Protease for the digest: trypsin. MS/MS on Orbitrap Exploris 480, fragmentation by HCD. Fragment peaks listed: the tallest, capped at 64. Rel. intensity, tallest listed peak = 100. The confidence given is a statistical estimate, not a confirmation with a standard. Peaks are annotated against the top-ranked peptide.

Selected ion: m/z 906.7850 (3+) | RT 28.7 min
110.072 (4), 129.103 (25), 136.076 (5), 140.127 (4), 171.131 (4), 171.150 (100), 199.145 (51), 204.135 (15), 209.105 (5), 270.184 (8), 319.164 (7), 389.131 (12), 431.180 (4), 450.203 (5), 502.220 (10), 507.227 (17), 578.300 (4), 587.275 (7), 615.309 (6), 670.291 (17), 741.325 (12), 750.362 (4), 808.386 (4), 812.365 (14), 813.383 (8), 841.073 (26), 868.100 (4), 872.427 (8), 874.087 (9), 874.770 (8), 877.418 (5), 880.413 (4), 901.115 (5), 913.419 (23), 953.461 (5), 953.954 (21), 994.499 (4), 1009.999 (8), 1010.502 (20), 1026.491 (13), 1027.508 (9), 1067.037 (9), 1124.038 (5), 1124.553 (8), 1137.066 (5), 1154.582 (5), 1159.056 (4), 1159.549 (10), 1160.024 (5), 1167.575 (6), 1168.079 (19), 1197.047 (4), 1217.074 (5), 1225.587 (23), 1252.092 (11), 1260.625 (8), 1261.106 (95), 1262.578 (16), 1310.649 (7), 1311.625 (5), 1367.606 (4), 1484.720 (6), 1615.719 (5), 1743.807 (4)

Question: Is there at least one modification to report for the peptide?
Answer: The answer is no.

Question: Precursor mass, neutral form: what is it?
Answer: 2717.333 Da, obtained as 3 × (m/z − 1.00728).

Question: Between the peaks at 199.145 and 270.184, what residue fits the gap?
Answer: Spacing 71.039 -> alanine (A), residue mass 71.037.

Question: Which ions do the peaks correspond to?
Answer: y1-H2O at 129.10, immonium Y at 136.08, a2 at 171.15, b2 at 199.15, y2 at 204.14, b3 at 270.18, y3 at 319.16, internal ADSD at 389.13, internal DSDI at 431.18, y4 at 450.20, y5 at 507.23, b6 at 587.28, y6 at 670.29, y7 at 741.33, y14++ at 750.36, y8 at 812.37, precursor-NH3+++ at 901.12, y9 at 913.42, y17++ at 953.46, y18++ at 1010.00, y10 at 1026.49, y20++ at 1124.04, y11 at 1154.58, y21-NH3++ at 1159.06, y21-NH3++ isotope at 1159.55, y21++ at 1167.58, y23-NH3++ at 1252.09, y23++ at 1260.63

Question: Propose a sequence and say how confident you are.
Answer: VVADSDILYKDETDKLTAAYGMDGK, firm, 99%